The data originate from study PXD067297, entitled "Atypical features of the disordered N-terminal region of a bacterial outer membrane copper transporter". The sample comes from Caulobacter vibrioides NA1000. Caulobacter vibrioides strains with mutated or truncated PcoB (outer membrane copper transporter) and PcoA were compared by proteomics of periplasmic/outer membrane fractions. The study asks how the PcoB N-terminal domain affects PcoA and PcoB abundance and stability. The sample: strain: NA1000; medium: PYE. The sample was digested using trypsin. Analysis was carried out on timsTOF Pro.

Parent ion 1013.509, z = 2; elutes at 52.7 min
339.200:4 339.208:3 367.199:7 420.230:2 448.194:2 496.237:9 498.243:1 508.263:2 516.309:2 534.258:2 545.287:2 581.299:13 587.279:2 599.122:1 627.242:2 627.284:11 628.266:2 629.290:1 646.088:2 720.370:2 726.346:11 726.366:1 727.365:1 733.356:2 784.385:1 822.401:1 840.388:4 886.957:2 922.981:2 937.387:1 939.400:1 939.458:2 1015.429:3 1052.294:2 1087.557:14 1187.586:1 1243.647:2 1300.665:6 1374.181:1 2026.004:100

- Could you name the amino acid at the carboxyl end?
  Lysine [K].

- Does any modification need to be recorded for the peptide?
  The answer is yes: cyclisation to pyroglutamate on the N-terminus.

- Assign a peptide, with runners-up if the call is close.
  [Gln->pyro-Glu]-QAALEMVGGVPVFYPEAHK - secure

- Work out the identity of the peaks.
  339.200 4 a4
339.208 3 ?
367.199 7 b4
420.230 2 ?
448.194 2 ?
496.237 9 b5
498.243 1 ?
508.263 2 ?
516.309 2 ?
534.258 2 ?
545.287 2 ?
581.299 13 y5
587.279 2 ?
599.122 1 ?
627.242 2 ?
627.284 11 b6
628.266 2 ?
629.290 1 ?
646.088 2 ?
720.370 2 ?
726.346 11 b7
726.366 1 y6-H2O
727.365 1 ?
733.356 2 int(PVFYPE)
784.385 1 ?
822.401 1 ?
840.388 4 b9
886.957 2 y16^2
922.981 2 ?
937.387 1 ?
939.400 1 ?
939.458 2 b10
1015.429 3 ?
1052.294 2 ?
1087.557 14 y9
1187.586 1 ?
1243.647 2 y11
1300.665 6 y12
1374.181 1 ?
2026.004 100 parent